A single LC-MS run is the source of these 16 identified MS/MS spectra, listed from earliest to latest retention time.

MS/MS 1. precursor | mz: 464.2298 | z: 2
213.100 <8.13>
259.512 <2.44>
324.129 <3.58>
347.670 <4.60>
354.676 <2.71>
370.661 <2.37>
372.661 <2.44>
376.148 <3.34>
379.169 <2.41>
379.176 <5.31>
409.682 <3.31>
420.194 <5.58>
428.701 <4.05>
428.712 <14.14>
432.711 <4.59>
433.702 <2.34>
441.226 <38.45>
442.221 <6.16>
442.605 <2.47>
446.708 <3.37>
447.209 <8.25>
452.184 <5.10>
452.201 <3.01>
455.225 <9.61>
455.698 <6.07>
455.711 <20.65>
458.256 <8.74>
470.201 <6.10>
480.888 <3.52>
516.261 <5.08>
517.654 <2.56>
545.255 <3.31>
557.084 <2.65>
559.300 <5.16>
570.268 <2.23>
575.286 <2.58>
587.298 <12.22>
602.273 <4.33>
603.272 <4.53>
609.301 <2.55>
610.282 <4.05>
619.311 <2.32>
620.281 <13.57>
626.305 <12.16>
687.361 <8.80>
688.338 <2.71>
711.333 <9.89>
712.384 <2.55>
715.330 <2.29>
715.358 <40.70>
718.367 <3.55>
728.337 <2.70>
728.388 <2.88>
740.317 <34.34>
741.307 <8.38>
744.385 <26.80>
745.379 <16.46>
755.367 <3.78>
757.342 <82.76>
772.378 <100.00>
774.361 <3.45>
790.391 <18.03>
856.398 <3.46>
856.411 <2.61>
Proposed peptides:
  AVMREQGH	0.99
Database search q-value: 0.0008
Neutral mass: 926.445 Da
Identified fragments: 213.100 [y2]; 324.129 [y3-NH3]; 370.661 [y6-NH3++]; 379.176 [y6++]; 420.194 [y7-NH3++]; 428.712 [y7++]; 441.226 [b4-NH3]; 452.184 [y4-H2O]; 455.225 [precursor-H2O++]; 455.711 [precursor-NH3++]; 458.256 [b4]; 470.201 [y4]; 516.261 [internal VMRE]; 545.255 [internal MREQ]; 570.268 [b5-NH3]; 587.298 [b5]; 626.305 [y5]; 687.361 [a6]; 715.358 [b6]; 740.317 [y6-NH3]; 744.385 [a7]; 757.342 [y6]; 772.378 [b7]; 856.411 [y7]

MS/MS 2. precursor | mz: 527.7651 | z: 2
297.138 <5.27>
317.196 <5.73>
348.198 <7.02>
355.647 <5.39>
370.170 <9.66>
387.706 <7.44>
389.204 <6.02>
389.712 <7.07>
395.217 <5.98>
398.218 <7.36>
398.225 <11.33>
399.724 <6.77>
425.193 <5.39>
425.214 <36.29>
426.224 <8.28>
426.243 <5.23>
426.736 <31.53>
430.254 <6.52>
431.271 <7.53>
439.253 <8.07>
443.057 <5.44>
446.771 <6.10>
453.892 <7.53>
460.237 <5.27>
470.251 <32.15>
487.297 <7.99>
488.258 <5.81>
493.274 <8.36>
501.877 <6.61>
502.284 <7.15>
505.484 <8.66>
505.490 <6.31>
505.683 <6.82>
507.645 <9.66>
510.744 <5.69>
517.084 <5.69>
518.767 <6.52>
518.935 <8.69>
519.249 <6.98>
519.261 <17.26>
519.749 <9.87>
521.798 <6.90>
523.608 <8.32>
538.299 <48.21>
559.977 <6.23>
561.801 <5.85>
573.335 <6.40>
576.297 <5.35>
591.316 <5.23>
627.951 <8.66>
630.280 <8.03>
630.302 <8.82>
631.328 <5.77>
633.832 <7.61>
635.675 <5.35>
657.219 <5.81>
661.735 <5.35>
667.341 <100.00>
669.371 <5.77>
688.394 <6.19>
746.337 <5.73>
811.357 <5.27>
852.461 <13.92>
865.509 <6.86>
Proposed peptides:
  DSGKEISYR	0.99
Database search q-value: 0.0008
From protein: Sulfide:quinone oxidoreductase, mitochondrial (Sqor, Q9R112)
Neutral mass: 1053.516 Da
Identified fragments: 370.170 [b4-H2O]; 389.712 [y6-NH3++]; 398.225 [y6++]; 425.214 [y3]; 426.736 [y7++]; 470.251 [y8++]; 519.249 [precursor-NH3++]; 538.299 [y4]; 630.302 [b6]; 667.341 [y5]; 852.461 [y7]

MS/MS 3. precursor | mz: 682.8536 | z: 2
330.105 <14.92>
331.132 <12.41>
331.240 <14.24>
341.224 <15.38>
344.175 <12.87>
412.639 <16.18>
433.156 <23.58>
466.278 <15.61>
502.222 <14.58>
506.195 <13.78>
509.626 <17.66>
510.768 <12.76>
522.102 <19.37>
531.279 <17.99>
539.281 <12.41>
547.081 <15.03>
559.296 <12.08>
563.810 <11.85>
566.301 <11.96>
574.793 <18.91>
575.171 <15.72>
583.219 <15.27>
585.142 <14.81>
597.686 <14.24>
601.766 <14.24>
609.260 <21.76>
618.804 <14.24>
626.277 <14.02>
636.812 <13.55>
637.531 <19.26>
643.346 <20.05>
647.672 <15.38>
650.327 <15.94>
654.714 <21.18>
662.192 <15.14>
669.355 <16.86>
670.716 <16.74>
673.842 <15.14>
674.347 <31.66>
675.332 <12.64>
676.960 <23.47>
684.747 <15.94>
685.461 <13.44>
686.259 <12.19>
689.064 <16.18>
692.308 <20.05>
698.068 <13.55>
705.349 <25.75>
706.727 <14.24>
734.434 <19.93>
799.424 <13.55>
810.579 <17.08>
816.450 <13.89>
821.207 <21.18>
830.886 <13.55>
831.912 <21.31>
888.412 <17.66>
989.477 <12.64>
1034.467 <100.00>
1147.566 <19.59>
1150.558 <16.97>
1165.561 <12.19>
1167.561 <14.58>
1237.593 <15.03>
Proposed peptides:
  KSGETTTAEEIKA	0.90
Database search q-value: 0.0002
From protein: Medium-chain acyl-CoA ligase ACSF2, mitochondrial (Acsf2, Q8VCW8)
Neutral mass: 1363.693 Da
Identified fragments: 331.240 [y3]; 344.175 [b7-H2O++]; 618.804 [y12++]; 643.346 [y6-NH3]; 673.842 [precursor-H2O++]; 674.347 [precursor-NH3++]; 705.349 [b7]; 888.412 [b9-NH3]; 1034.467 [b10]; 1147.566 [b11]

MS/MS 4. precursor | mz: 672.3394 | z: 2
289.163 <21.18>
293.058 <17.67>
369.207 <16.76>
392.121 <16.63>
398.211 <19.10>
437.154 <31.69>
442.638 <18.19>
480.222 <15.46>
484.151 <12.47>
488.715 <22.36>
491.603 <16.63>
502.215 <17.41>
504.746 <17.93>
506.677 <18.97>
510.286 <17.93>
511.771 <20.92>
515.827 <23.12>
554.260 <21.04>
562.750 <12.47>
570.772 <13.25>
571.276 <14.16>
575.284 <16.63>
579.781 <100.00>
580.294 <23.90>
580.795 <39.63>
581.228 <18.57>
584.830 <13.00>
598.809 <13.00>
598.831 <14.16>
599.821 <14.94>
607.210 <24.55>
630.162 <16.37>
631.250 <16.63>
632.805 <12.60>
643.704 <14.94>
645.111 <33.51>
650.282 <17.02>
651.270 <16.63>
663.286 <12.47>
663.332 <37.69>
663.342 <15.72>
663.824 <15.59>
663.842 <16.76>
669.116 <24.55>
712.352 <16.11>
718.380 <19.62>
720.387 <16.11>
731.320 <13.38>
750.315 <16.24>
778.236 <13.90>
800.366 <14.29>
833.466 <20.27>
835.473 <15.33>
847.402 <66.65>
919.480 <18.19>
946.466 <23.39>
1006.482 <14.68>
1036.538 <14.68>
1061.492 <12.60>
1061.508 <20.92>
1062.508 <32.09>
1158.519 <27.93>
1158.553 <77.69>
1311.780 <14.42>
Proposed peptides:
  GKPDVVVKEDEE	0.90
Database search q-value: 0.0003
From protein: Acetyl-CoA acetyltransferase, mitochondrial (Acat1, Q8QZT1)
Neutral mass: 1342.664 Da
Identified fragments: 398.211 [b4]; 502.215 [internal KEDE]; 570.772 [y10-H2O++]; 571.276 [y10-NH3++]; 579.781 [y10++]; 598.809 [b11++]; 631.250 [y5-H2O]; 663.332 [precursor-H2O++]; 663.824 [precursor-NH3++]; 731.320 [y6-NH3]; 847.402 [y7]; 946.466 [y8]; 1061.492 [y9]; 1158.553 [y10]

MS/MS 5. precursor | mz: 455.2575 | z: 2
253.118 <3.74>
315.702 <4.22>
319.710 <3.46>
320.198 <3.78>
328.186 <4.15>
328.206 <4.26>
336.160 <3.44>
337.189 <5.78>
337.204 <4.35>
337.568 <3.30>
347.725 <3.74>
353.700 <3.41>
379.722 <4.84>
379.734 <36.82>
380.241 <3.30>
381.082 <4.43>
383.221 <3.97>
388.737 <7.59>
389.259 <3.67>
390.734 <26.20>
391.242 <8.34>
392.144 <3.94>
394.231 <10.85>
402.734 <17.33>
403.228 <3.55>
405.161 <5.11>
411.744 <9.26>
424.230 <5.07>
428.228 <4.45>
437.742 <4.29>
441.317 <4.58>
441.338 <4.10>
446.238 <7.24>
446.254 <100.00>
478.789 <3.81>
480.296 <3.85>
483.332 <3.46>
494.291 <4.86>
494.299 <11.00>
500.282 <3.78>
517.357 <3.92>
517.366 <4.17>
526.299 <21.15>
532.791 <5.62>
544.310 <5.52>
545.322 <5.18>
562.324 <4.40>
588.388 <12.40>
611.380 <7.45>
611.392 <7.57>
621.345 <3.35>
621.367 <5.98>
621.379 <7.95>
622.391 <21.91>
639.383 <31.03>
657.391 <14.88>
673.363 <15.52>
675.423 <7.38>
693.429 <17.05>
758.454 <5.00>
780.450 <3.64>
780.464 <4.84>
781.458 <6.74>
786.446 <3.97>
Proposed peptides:
  ESAKKIFS	0.99
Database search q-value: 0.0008
From protein: Glutathione S-transferase A3 (Gsta3, P30115)
Neutral mass: 908.500 Da
Identified fragments: 253.118 [y2]; 320.198 [b6-H2O++]; 390.734 [y7++]; 402.734 [b7++]; 441.317 [internal AKKI]; 446.254 [precursor-H2O++]; 494.299 [y4]; 526.299 [b5-H2O]; 544.310 [b5]; 622.391 [y5]; 639.383 [b6-H2O]; 657.391 [b6]; 675.423 [y6-H2O]; 693.429 [y6]; 780.464 [y7]; 786.446 [b7-H2O]

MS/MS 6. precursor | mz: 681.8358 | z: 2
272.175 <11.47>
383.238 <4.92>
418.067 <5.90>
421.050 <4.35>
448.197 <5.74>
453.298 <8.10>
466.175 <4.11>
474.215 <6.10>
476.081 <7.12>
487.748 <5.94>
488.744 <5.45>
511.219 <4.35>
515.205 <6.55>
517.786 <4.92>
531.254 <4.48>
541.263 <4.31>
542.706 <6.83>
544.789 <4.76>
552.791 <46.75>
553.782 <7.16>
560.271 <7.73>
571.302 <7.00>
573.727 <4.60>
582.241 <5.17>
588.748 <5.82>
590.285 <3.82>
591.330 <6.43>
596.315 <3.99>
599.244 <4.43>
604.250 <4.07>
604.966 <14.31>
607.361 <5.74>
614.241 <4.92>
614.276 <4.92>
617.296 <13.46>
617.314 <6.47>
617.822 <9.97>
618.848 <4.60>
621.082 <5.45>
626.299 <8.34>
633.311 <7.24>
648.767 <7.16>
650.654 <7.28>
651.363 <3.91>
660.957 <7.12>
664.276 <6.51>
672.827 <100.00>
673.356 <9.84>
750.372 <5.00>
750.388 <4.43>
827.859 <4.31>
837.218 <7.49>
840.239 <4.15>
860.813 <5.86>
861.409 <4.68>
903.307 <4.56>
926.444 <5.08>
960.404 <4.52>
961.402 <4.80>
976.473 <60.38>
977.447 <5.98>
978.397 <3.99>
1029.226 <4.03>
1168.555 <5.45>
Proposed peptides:
  EEKPESYDIPR	0.99
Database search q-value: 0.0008
From protein: Heme A synthase COX15 (Cox15, Q8BJ03)
Neutral mass: 1361.657 Da
Identified fragments: 272.175 [y2]; 488.744 [y8++]; 552.791 [y9++]; 617.314 [y10++]; 672.827 [precursor-H2O++]; 750.372 [y6]; 861.409 [y7-H2O]; 960.404 [b8-H2O]; 961.402 [b8-NH3]; 976.473 [y8]; 978.397 [b8]

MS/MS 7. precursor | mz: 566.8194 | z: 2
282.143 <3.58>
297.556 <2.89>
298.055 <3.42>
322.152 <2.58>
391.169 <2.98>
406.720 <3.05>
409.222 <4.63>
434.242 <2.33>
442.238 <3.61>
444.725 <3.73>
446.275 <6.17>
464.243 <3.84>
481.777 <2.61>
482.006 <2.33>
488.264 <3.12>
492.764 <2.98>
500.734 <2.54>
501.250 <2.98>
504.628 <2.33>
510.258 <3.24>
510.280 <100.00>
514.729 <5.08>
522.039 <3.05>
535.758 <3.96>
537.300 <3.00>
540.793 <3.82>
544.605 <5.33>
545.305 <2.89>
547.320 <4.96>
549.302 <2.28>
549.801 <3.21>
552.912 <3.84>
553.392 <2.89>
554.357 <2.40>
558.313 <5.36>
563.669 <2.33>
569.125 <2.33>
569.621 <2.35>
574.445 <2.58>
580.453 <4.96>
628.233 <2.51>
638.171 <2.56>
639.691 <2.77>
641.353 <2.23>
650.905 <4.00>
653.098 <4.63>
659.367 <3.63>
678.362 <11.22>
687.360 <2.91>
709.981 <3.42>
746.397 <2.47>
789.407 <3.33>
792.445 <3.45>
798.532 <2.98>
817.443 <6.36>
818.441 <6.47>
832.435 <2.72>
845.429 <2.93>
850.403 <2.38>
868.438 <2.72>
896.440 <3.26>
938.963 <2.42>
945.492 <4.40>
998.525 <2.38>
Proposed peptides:
  GLQRMTSARL	0.90
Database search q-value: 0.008
From protein: Serine hydrolase-like protein (Serhl, Q9EPB5)
Neutral mass: 1131.624 Da
Identified fragments: 282.143 [b3-NH3]; 409.222 [y7-NH3++]; 446.275 [y4]; 547.320 [y5]; 659.367 [a6]; 678.362 [y6]; 687.360 [b6]; 817.443 [y7-NH3]; 818.441 [y7-NH3 iso1]; 845.429 [b8]; 945.492 [y8-NH3]

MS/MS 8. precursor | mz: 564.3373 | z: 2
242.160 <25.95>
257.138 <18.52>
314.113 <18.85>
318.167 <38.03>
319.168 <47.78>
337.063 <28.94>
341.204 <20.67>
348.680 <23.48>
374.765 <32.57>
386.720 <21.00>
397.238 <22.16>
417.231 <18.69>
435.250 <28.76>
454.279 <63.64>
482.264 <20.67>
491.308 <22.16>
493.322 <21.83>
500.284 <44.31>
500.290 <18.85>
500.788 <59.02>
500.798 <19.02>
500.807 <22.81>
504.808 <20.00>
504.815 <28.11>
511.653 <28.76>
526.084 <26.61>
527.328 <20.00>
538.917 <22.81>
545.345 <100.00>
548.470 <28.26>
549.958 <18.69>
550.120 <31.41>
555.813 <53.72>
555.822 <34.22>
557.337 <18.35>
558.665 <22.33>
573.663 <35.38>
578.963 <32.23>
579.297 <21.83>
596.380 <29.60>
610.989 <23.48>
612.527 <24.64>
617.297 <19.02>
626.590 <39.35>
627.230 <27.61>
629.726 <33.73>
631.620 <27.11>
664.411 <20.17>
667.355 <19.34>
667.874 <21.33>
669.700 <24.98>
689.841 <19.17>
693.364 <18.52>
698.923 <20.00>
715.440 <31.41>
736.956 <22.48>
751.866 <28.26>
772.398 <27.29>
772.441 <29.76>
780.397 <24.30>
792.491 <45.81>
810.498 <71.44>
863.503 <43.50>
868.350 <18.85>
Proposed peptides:
  KHFGIKVPTT	0.90
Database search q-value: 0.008
From protein: Mitochondrial dicarboxylate carrier (Slc25a10, Q9QZD8)
Neutral mass: 1126.660 Da
Identified fragments: 318.167 [y3]; 397.238 [b7-NH3++]; 417.231 [y4]; 454.279 [b8++]; 500.284 [y9++]; 504.808 [b9++]; 555.822 [precursor-NH3++]; 715.440 [y7]; 792.491 [b7-H2O]; 810.498 [b7]

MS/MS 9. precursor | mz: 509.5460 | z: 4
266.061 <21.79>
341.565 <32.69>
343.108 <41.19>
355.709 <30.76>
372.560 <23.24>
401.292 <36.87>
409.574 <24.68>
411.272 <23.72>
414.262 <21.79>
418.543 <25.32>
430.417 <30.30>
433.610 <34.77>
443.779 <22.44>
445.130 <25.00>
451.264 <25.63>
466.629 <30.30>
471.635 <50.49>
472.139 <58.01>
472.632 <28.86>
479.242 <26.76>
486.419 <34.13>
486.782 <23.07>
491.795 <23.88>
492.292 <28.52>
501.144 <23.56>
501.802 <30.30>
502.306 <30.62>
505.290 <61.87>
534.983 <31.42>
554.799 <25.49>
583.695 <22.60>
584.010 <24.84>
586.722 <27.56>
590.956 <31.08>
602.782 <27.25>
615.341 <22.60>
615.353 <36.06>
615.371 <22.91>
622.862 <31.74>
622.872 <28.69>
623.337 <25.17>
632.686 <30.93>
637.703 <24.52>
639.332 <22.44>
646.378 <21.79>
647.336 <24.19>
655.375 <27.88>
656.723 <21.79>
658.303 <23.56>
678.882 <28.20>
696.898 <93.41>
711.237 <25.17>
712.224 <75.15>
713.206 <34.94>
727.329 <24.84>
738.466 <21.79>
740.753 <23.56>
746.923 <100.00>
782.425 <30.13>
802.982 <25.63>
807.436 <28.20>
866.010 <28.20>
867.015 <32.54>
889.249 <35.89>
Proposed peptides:
  ASQKKTFEINPRHPLIR	0.90
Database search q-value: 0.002
From protein: Endoplasmin (Hsp90b1, P08113)
Neutral mass: 2034.155 Da
Identified fragments: 372.560 [y9+++]; 401.292 [y3]; 501.802 [y8++]; 502.306 [y8++ iso1]; 505.290 [precursor-NH3++++]; 622.862 [y10++]; 655.375 [y16+++]; 746.923 [y12++]; 866.010 [y14-H2O++]

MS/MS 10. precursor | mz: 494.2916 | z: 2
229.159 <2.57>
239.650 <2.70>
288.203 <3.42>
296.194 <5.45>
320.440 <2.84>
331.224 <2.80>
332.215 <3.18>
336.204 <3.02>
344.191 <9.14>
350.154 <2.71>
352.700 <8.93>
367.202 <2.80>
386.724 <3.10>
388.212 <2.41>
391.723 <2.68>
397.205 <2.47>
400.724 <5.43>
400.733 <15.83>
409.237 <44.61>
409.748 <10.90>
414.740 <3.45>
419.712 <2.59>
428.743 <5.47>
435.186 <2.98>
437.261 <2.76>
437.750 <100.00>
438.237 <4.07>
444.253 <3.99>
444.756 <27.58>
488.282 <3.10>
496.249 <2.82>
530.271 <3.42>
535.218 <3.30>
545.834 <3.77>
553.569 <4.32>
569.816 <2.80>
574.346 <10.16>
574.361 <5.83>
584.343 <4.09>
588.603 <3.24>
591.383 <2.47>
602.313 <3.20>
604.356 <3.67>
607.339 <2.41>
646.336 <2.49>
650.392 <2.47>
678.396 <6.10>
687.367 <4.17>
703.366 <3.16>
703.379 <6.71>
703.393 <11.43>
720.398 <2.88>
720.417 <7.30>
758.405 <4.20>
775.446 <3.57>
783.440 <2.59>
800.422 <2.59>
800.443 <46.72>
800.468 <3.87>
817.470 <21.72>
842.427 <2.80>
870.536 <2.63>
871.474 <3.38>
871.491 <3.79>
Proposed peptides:
  VAPEFRRL	0.99
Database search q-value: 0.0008
From protein: N-alpha-acetyltransferase 20 (Naa20, P61600)
Neutral mass: 986.569 Da
Identified fragments: 288.203 [y2]; 296.194 [y4++]; 397.205 [b4]; 400.724 [y6-NH3++]; 409.237 [y6++]; 428.743 [b7++]; 444.756 [y7++]; 530.271 [internal PEFR]; 574.346 [y4-NH3]; 703.393 [y5-NH3]; 720.417 [y5]; 800.443 [y6-NH3]; 817.470 [y6]; 871.474 [y7-NH3]

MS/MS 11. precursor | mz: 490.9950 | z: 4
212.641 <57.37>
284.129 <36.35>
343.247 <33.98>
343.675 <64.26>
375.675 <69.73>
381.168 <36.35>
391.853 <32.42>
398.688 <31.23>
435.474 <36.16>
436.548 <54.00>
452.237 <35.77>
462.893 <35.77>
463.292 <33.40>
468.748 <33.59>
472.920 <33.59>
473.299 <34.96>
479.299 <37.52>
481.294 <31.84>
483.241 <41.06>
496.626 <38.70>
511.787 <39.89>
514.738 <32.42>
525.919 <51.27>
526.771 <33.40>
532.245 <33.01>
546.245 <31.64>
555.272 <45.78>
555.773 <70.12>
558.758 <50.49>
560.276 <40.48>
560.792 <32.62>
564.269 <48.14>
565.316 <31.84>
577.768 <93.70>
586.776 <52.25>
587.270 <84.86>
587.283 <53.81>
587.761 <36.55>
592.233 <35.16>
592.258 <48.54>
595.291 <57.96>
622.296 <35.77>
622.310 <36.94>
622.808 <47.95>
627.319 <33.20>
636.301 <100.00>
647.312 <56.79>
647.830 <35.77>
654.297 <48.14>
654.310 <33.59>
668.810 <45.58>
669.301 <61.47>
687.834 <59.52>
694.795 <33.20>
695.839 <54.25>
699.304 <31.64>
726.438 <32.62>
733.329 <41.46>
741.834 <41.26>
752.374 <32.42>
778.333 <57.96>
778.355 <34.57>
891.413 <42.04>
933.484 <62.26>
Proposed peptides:
  (ac)-M(ox)HHQSVLHSGYFHPLL	0.90
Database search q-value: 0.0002
From protein: Delta-aminolevulinic acid dehydratase (Alad, P10518)
Neutral mass: 1959.951 Da
Identified fragments: 479.299 [y4]; 514.738 [b8++]; 526.771 [y9-H2O++]; 577.768 [b10-H2O++]; 586.776 [b10++]; 587.283 [b10++ iso1]; 592.233 [b4]; 733.329 [b12-NH3++]; 741.834 [b12++]; 778.333 [b6]; 891.413 [b7]; 933.484 [y8]

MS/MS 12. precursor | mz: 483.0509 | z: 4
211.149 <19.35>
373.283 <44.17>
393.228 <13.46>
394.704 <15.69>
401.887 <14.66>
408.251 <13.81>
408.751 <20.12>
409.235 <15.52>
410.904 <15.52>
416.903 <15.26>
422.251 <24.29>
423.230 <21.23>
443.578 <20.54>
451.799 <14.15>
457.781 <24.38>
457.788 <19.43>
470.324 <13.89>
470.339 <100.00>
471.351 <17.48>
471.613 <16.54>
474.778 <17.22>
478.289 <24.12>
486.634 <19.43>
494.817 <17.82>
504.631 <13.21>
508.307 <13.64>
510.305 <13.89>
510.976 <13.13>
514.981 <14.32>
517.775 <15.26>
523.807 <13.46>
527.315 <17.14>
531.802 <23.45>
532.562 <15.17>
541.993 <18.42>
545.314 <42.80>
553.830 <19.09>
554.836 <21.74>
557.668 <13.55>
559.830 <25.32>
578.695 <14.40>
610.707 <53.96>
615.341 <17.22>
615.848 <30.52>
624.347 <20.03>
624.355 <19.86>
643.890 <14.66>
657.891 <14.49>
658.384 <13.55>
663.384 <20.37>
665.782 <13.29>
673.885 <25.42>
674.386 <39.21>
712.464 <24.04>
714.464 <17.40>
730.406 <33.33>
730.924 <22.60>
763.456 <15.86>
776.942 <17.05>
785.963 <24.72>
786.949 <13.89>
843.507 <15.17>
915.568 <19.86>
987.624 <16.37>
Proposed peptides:
  VPRKGQYIFKEIPLLK	0.90
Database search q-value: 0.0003
From protein: Glutathione S-transferase kappa 1 (Gstk1, Q9DCM2)
Neutral mass: 1928.174 Da
Identified fragments: 373.283 [y3]; 470.339 [y4]; 545.314 [b9++]; 610.707 [y15+++]; 673.885 [b11++]; 674.386 [b11++ iso1]; 712.464 [y6]; 730.406 [internal PRKGQY]; 915.568 [y15++]; 987.624 [y8]

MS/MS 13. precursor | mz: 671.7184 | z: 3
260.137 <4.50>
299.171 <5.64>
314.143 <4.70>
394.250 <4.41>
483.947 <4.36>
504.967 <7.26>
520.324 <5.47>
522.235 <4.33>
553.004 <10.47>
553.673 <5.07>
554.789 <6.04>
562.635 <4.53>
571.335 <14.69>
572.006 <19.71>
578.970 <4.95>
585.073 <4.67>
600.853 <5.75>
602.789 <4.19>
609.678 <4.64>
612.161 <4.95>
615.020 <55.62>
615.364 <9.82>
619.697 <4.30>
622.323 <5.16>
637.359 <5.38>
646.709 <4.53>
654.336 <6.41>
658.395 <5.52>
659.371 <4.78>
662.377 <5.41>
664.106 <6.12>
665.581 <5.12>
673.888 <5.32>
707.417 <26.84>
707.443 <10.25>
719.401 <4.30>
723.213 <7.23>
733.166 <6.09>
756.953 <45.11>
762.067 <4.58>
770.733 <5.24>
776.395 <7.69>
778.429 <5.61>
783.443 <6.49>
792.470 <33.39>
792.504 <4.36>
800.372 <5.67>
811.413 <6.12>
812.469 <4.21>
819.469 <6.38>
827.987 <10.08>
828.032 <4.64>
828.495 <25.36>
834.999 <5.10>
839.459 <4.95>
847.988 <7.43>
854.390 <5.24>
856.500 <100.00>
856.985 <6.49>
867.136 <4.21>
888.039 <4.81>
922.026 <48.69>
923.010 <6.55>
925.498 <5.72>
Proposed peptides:
  GLMGAAVTLKNLTGLNQRR	0.90
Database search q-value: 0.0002
From protein: Ubiquinone biosynthesis protein COQ9, mitochondrial (Coq9, Q8K1Z0)
Neutral mass: 2012.133 Da
Identified fragments: 299.171 [internal GAAV]; 571.335 [y16+++]; 707.417 [y12++]; 756.953 [y13++]; 792.470 [y14++]; 819.469 [y15-NH3++]; 827.987 [y15++]; 847.988 [y16-NH3++]; 856.500 [y16++]; 922.026 [y17++]

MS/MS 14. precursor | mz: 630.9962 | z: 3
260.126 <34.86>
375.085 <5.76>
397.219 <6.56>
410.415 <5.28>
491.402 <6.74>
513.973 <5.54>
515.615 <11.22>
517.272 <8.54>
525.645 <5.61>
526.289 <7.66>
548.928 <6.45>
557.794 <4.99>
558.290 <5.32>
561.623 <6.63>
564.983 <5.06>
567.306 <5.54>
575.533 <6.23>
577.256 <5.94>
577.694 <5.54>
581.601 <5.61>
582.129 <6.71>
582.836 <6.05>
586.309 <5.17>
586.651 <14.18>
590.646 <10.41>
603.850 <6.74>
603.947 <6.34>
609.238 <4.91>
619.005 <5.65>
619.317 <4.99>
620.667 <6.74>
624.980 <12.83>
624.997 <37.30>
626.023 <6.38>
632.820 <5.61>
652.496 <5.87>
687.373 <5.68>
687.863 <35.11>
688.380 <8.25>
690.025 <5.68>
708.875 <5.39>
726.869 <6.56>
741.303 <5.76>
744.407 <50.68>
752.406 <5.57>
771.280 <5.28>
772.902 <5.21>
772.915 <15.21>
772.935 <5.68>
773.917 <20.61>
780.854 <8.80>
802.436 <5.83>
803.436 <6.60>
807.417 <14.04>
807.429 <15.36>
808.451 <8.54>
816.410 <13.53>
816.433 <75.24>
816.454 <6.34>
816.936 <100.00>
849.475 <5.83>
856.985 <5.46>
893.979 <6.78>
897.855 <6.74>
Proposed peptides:
  KEAVSARGEWFLLGSPGS	0.90
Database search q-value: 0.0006
From protein: MMS19 nucleotide excision repair protein homolog (Mms19, Q9D071)
Neutral mass: 1889.967 Da
Identified fragments: 260.126 [y3]; 517.272 [y6]; 557.794 [b10++]; 624.997 [precursor-H2O+++]; 687.863 [b12++]; 744.407 [b13++]; 772.902 [y15-H2O++]; 772.915 [b14++]; 807.429 [b15-H2O++]; 816.433 [b15++]; 816.936 [b15++ iso1]

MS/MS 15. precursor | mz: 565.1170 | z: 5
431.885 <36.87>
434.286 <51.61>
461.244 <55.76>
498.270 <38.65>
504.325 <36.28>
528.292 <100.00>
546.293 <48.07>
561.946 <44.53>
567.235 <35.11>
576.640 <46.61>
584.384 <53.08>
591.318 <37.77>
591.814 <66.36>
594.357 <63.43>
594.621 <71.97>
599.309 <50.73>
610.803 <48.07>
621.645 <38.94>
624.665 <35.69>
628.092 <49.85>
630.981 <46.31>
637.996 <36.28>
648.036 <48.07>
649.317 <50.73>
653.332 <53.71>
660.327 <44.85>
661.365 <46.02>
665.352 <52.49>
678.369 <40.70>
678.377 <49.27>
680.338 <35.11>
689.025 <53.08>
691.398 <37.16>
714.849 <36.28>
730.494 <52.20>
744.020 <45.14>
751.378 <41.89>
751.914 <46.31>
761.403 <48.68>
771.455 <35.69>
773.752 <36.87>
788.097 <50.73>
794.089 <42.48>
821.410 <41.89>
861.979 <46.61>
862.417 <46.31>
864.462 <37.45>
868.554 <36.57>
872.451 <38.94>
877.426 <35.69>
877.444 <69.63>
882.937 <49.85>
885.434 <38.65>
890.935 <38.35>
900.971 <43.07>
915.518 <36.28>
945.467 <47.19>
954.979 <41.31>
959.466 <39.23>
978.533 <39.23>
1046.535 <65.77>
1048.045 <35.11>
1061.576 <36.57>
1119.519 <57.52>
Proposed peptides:
  LAKEGDHLQISKEWFTAHIIPFLK	0.90
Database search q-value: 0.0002
From protein: Palmitoyl-protein thioesterase 1 (Ppt1, O88531)
Neutral mass: 2820.549 Da
Identified fragments: 434.286 [y7++]; 504.325 [y4]; 528.292 [y22^5]; 678.377 [y11-NH3++]; 730.494 [y6]; 751.378 [b7]; 794.089 [y20+++]; 864.462 [b8]; 915.518 [y15++]; 1046.535 [b18++]

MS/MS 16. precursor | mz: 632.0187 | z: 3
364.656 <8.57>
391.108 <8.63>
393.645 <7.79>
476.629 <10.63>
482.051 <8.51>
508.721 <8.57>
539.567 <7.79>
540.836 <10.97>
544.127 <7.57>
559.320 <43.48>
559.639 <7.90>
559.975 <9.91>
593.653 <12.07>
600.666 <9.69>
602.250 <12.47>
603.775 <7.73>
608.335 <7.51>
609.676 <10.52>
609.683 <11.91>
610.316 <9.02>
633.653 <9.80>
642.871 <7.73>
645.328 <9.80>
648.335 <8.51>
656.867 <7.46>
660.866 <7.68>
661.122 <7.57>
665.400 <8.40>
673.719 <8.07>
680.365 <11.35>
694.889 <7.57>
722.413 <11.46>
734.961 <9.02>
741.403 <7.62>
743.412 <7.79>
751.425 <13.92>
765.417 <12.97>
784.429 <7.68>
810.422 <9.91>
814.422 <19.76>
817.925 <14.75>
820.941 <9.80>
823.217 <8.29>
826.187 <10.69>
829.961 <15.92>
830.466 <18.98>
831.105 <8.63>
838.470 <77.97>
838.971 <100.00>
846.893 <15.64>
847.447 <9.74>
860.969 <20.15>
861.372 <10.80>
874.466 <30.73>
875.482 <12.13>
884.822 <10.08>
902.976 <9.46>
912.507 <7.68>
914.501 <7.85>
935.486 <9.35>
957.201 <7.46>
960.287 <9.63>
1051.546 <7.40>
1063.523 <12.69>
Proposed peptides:
  AFPNLRDFLARFEGLK	0.90
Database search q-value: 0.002
Neutral mass: 1893.034 Da
Identified fragments: 608.335 [y15+++]; 814.422 [b7]; 817.925 [b14++]; 829.961 [y14-NH3++]; 830.466 [y14-NH3++ iso1]; 838.470 [y14++]; 838.971 [y14++ iso1]; 874.466 [b15++]

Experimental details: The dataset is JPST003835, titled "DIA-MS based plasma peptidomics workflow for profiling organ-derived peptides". Sampled organism(s): Mus musculus. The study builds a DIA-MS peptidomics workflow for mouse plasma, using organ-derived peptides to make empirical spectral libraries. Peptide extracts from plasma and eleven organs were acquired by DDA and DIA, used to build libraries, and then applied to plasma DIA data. Experimental condition: material: liver; extract: endogenous peptide extract. No digest: the peptides were measured without adding a protease. Tandem mass spectra were obtained on timsTOF HT.